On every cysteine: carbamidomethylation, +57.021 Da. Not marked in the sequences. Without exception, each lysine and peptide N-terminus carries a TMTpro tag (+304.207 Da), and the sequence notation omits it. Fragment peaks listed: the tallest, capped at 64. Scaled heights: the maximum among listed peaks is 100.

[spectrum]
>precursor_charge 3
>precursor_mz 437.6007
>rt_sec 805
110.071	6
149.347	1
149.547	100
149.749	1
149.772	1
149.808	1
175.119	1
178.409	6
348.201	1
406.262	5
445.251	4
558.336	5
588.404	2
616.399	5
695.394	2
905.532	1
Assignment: TPLHLAAQR, 99%
Mods: only the fixed ones; Share of listed intensity explained: 22%; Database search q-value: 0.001; Protein: Receptor-interacting serine/threonine-protein kinase 4 (RIPK4, P57078); Position in protein: 654-662; Species: Homo sapiens; Neutral mass: 1309.780 Da
Peak assignments: 110.07 immonium H; 175.12 y1; 348.20 y6 2+; 406.26 b1; 445.25 y4; 558.34 y5; 588.40 a3; 616.40 b3; 695.39 y6; 905.53 y8

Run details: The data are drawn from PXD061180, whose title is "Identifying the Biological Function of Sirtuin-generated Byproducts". Organism: Homo sapiens. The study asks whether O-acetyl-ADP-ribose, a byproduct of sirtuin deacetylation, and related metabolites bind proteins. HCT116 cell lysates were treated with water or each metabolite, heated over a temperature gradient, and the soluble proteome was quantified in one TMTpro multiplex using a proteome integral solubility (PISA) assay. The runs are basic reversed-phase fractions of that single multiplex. Experimental condition: strain: HCT116; material: cell lysate; extract: soluble fraction after 48-58 °C heat gradient; multiplexed treatments: water control, O-acetyl-ADP-ribose, ADP-ribose, nicotinamide, NAD, AMP (1 mM each). The peptides result from digestion with trypsin. Tandem mass spectra were obtained on Orbitrap Fusion Lumos by means of HCD fragmentation.